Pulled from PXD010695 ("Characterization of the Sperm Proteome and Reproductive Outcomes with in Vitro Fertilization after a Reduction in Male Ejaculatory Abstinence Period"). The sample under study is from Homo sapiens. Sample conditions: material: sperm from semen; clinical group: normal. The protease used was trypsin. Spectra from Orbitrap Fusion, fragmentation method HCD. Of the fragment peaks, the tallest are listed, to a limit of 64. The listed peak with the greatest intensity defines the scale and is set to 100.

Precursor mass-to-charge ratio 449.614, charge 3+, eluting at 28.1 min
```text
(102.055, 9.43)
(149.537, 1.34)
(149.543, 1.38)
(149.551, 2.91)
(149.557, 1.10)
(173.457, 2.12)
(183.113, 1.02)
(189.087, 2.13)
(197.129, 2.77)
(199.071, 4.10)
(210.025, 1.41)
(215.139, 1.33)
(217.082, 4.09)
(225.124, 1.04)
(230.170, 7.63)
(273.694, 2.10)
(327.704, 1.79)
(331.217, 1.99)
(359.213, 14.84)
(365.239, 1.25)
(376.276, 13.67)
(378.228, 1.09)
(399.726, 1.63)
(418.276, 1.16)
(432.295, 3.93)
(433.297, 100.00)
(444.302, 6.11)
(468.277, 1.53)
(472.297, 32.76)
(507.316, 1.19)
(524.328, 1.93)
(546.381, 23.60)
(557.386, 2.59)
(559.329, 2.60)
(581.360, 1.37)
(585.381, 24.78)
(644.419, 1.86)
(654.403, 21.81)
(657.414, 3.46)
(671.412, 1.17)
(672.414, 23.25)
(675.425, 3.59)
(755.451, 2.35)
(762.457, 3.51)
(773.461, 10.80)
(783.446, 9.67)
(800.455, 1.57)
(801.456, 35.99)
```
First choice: [TMT6plex]-EILSELGK[TMT6plex]
Probability correct: 99%
Theoretical neutral mass: 1345.8223 Da | Explained intensity: 90% | Bond coverage: 7 of 7 | Source protein: Stalled ribosome sensor GCN1 (GCN1, Q92616) | Organism: Homo sapiens | Precursor neutral mass: 1345.820 Da
Annotation:
433.297: y2
801.456: b5
472.297: b2
585.381: b3
546.381: y3
672.414: b4
654.403: b4-H2O
359.213: b1
376.276: y1
773.461: a5
783.446: b5-H2O
102.055: imm. E
230.170: whole tag
444.302: a2
199.071: internal SE-H2O
217.082: internal SE
675.425: y4
762.457: y5
657.414: y4-H2O
557.386: a3
189.087: internal SE-CO
273.694: y3++
331.217: a1
644.419: a4